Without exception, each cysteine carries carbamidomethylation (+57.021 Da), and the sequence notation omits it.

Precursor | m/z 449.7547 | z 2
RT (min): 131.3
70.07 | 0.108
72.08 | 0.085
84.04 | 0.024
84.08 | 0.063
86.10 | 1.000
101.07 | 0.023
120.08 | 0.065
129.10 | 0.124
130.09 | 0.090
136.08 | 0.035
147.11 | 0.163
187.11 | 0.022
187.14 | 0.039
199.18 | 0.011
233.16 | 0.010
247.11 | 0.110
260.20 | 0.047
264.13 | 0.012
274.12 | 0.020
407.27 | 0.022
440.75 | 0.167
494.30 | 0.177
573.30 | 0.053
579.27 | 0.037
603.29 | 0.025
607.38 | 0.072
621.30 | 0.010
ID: QYISFIK (confident)
Modified residues: none | Elemental formula: C44H67N9O11 | Calculated mass: 897.4960 Da | Precursor error: -1.3 ppm | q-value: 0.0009 | Protein: Nucleoid-associated protein PP_0973 (PP_0973, Q88P80) | Protein positions: 168-174 | Taxon: Pseudomonas putida | Precursor neutral mass: 897.495 Da | Stretches of unproven order: Q1-Y2
Peak annotations:
147.11: y1
260.20: y2
407.27: y3
494.30: y4
607.38: y5
129.10: y1-18
130.09: y1-17
274.12: b2-18
621.30: b5-18
101.07: a1
264.13: a2
440.75: prec-18^2
84.04: immonium Q-17
84.08: immonium K-17
86.10: immonium L/I
120.08: immonium F
136.08: immonium Y

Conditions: Sample species: Pseudomonas putida KT2440. The study asks how loss of the tRNA pseudouridine synthases TruA or RluA changes the proteome of Pseudomonas putida, in relation to an elevated mutation frequency. Wild-type, truA deletion and rluA deletion strains were grown in three independent cultures each to mid-log phase and compared by label-free whole-cell proteomics. Sample conditions: strain: PaW85 (KT2440 isogenic); material: whole cells; genotype: rluA deletion; medium: M9 glucose + casamino acids; time: mid-log phase. Cleaved with trypsin. Spectra were acquired on LTQ Orbitrap XL.